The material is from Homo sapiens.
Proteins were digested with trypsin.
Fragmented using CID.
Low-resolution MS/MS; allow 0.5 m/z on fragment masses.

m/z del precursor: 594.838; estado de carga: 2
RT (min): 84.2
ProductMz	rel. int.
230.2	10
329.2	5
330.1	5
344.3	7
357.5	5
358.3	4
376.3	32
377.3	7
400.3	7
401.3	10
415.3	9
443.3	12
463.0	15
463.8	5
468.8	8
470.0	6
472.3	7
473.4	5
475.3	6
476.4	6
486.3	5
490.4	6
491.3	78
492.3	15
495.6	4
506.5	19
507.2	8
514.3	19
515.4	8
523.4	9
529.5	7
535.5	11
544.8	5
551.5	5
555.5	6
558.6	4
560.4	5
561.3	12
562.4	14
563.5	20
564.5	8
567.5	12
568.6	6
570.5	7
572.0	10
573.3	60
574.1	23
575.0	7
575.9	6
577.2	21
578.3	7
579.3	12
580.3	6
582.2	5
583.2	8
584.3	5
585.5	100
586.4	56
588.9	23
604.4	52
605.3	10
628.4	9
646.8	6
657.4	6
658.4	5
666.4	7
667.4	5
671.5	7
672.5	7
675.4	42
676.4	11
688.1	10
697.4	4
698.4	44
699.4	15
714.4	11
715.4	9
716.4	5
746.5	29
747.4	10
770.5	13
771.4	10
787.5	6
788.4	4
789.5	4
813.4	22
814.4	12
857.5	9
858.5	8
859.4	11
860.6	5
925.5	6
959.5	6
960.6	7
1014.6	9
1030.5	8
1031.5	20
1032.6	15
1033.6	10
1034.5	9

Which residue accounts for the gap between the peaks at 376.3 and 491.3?
The separation is 115.0, consistent with aspartate (D) at residue mass 115.0.

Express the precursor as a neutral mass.
Mass (neutral) 1187.661 Da, computed as (m/z − 1.00728) × 2.

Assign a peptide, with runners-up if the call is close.
IDDVAALDK[+229.1629]
Estimated probability: 99%

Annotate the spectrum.
m/z 491.3: y2
m/z 604.4: y3
m/z 698.4: b7
m/z 675.4: y4
m/z 376.3: y1
m/z 746.5: y5
m/z 813.4: b8
m/z 514.3: b5
m/z 699.4: b7 isotope
m/z 492.3: y2 isotope
m/z 443.3: b4
m/z 814.4: b8 isotope
m/z 676.4: y4 isotope
m/z 605.3: y3 isotope
m/z 747.4: y5 isotope
m/z 515.4: b5 isotope
m/z 377.3: y1 isotope
m/z 344.3: b3
m/z 960.6: y7
m/z 657.4: y4-H2O
m/z 486.3: a5

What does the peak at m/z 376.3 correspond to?
The peak at m/z 376.3 is y1: the last residue (K), charge 1+.

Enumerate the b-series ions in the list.
b3, b4, b5, b7 and b8.

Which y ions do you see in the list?
y1, y2, y3, y4, y5 and y7.

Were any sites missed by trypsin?
None were missed.